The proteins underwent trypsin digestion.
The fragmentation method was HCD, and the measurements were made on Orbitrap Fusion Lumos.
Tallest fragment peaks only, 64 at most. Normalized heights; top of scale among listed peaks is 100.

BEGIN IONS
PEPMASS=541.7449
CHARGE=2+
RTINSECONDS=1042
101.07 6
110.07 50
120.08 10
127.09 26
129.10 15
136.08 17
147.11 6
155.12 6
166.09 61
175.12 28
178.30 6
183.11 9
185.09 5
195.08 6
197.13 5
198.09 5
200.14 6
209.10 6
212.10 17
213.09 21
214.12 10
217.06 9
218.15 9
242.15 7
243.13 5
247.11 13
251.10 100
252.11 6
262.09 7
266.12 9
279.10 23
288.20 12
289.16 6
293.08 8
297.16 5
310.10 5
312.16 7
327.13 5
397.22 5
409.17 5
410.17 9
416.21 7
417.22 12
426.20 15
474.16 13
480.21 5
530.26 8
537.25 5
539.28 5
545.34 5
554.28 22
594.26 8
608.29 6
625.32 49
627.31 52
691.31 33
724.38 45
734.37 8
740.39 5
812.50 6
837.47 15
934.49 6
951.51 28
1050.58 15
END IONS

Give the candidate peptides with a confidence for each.
DYIPNM[Oxidation]DAK - 99%

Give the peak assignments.
129.10 = y1-H2O, 136.08 = imm. Y, 147.11 = y1, 200.14 = y2-H2O, 218.15 = y2, 251.10 = a2, 279.10 = b2, 416.21 = y4-CH4SO, 474.16 = internal PNM[Oxidation]D, 480.21 = y4, 530.26 = y5-CH4SO, 594.26 = y5, 627.31 = y6-CH4SO, 691.31 = y6, 740.39 = y7-CH4SO
Probably co-isolated: VM[Oxidation]NPDVNIVAHQNR, charge 3, m/z 541.61; its peaks: 175.12 = y1, 247.11 = b2, 289.16 = y2, 417.22 = y3, 554.28 = y4, 625.32 = y5, 724.38 = y6, 837.47 = y7, 951.51 = y8, 1050.58 = y9